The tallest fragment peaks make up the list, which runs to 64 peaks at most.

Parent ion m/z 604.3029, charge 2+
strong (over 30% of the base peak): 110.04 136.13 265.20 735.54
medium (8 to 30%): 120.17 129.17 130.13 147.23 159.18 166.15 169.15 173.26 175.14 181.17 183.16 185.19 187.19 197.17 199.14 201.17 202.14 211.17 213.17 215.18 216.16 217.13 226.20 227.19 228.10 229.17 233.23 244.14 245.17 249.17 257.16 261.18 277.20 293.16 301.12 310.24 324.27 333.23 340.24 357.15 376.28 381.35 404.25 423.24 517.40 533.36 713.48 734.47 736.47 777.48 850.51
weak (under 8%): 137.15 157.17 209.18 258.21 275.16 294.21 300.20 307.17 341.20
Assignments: 147.23 is y1 +K, 333.23 is y2 +W, 404.25 is y3 +A, 517.40 is y4 +L, 713.48 is y6 +PV, 293.16 is b2 +YE, 129.17 is y1-H2O, 275.16 is b2-H2O, 265.20 is a2, 159.18 is W immonium
What it could be:
1. YESDPVLAWK, 99%
Modifications: none; Theoretical neutral mass: 1206.5921 Da; Mass error: -0.7 ppm; Intensity explained: 18%; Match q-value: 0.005; Protein: DNA topoisomerase 2 (LOC724215, A0A7M7L0L6); Position in protein: 1092-1101; Precursor neutral mass: 1206.591 Da; Residues the ladder does not order: Y1-E2, S3-D4, P5-V6

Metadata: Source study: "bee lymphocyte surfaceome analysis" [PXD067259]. The sample was prepared from Apis mellifera. Sample details: material: hemocytes; extract: cell-surface tryptic shaving peptides. Proteins were subjected to digestion with trypsin. The spectra come from Orbitrap Exploris 240, and fragmentation was by HCD. Fragments were measured at unit resolution, so match them within 0.5 m/z.